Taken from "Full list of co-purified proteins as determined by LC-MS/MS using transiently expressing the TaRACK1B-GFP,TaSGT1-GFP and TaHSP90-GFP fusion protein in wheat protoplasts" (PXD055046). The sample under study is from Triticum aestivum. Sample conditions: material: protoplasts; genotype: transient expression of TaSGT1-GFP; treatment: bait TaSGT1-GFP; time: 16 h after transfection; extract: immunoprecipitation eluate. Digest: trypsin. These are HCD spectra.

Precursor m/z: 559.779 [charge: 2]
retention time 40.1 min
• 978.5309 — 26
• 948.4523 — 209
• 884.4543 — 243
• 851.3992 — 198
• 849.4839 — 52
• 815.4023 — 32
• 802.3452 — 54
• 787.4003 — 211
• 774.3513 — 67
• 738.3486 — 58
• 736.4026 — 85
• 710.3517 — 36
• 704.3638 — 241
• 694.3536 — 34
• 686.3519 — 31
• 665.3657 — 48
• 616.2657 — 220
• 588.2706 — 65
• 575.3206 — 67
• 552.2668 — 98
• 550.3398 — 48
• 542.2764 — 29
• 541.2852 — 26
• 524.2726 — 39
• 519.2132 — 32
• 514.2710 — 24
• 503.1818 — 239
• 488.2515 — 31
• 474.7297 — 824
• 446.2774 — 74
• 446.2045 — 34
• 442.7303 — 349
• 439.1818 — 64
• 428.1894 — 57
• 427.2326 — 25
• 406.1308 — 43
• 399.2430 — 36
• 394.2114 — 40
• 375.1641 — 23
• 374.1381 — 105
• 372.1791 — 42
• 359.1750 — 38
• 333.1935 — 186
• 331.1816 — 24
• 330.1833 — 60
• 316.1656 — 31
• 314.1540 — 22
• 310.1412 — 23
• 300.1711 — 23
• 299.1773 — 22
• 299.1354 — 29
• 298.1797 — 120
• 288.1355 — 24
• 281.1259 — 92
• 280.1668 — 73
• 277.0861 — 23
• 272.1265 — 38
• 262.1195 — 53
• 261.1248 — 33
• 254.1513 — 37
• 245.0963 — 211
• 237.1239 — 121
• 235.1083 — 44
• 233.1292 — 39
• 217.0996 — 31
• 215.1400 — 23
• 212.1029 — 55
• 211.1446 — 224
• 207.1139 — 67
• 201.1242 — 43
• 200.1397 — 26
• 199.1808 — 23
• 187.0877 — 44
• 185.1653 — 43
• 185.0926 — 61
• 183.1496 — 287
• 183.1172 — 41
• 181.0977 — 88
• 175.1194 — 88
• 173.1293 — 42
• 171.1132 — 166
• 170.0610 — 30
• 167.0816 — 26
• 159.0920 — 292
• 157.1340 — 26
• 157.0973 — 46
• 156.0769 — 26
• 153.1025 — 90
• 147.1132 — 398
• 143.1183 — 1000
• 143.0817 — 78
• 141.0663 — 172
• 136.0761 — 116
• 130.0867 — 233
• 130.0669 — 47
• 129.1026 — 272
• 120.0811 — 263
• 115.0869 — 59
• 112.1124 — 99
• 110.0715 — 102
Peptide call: GLPM[Oxidation]EELWK (confidence 0.50); or GIPM[Oxidation]EELWK (confidence 0.50)
These differ only by I and L, which have the same mass.
Measured neutral mass: 1117.543 Da
Interpreted peaks (first sequence):
y1-H2O 129.1026
y1-NH3 130.0867
a2 143.1183
y1 147.1132
b2-H2O 153.1025
imm W 159.0920
b2 171.1132
y2-NH3 316.1656
y2 333.1935
internal-EEL 372.1791
internal-PM[Oxidation]E 374.1381
internal-M[Oxidation]EE 406.1308
y7-CH4SO^2+ 442.7303
y3 446.2774
y7^2+ 474.7297
internal-PM[Oxidation]EE 503.1818
internal-M[Oxidation]EEL 519.2132
y4 575.3206
internal-PM[Oxidation]EEL 616.2657
y5-H2O 686.3519
y5 704.3638
y6-CH4SO 787.4003
internal-PM[Oxidation]EELW 802.3452
y6 851.3992
y7-CH4SO 884.4543
y7 948.4523